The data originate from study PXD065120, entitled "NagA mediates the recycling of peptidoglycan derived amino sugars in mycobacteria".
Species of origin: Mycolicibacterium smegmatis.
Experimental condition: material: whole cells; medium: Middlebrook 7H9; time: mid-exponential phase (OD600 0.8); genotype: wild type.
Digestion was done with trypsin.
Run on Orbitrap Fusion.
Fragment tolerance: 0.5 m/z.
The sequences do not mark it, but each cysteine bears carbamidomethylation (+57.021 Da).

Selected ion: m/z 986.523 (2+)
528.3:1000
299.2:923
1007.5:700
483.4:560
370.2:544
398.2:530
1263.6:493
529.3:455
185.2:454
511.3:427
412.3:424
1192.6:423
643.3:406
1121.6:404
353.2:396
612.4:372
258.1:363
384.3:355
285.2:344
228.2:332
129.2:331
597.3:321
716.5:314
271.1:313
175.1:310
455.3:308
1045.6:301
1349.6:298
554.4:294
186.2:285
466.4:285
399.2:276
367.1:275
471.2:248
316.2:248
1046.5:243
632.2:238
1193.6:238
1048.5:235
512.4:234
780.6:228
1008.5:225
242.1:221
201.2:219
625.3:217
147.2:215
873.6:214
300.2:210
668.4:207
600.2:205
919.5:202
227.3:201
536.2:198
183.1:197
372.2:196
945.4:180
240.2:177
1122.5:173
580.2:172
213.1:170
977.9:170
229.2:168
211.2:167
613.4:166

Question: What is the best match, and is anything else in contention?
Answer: VLGGAILGDQEYIDGPVQK (99%)

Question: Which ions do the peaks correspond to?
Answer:
- 528.3: y5
- 299.2: a4
- 483.4: a6
- 398.2: b5
- 529.3: y5 iso1
- 185.2: a2
- 511.3: b6
- 643.3: y6
- 129.2: y1-H2O
- 471.2: y4
- 1048.5: y9
- 242.1: a3
- 625.3: y6-H2O
- 147.2: y1
- 919.5: y8
- 213.1: b2
- 977.9: p-H2O^2

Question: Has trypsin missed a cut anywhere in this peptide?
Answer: No.

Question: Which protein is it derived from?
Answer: O-succinylhomoserine sulfhydrylase (metZ, I7FEA6), residues 228 to 246.

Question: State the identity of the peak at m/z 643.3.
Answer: Ion y6 is the peak at m/z 643.3: the last 6 residues (DGPVQK), charge 1+.

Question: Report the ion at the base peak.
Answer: What appears at m/z 528.3 is y5, namely the last 5 residues (GPVQK), charge 1+.